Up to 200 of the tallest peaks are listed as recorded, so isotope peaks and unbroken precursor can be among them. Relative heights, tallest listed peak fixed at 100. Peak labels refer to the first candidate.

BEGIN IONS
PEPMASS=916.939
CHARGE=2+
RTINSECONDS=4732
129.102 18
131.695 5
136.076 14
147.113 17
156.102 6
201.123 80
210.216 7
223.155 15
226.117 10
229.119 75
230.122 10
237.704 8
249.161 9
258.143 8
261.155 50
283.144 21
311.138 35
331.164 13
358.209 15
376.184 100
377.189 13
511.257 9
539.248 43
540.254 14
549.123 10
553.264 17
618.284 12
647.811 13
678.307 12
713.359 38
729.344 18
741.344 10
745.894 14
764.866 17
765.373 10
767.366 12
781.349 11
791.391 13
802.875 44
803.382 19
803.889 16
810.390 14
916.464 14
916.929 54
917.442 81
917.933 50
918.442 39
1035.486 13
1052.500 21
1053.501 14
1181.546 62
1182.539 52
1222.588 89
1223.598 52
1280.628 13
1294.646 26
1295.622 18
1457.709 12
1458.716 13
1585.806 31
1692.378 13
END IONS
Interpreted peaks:
- y1, 147.113
- y2, 261.155
- y4, 553.264
- y6, 810.390
- y8, 1052.500
- y9, 1181.546
- y10, 1294.646
- y10++, 647.811
- y11, 1457.709
- y11++, 729.344
- y12++, 802.875
- b2, 229.119
- b3, 376.184
- b4, 539.248
- b10, 1280.628
- y1-H2O, 129.102
- y8-NH3, 1035.486
- a2, 201.123
- a4, 511.257
- internal KE, 258.143
- internal FY-CO, 283.144
- internal FY, 311.138
- imm. Y, 136.076
- b2 iso1, 230.122
- b3 iso1, 377.189
- b4 iso1, 540.254
- y12++ iso1, 803.382
- y12++ iso2, 803.889
- y8 iso1, 1053.501
- y9 iso1, 1182.539
- y11 iso1, 1458.716
Sequences that fit:
* DIFYIENQKEYENK: confident
Mods: none | Molecular formula: C83H121N19O28 | Monoisotopic mass: 1831.8628 Da | Matched intensity: 56% | Measured neutral mass: 1831.863 Da

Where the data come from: Source organism: Homo sapiens. Conditions of this sample: strain: LoVo. Digestion was done with trypsin. Fragmentation: HCD.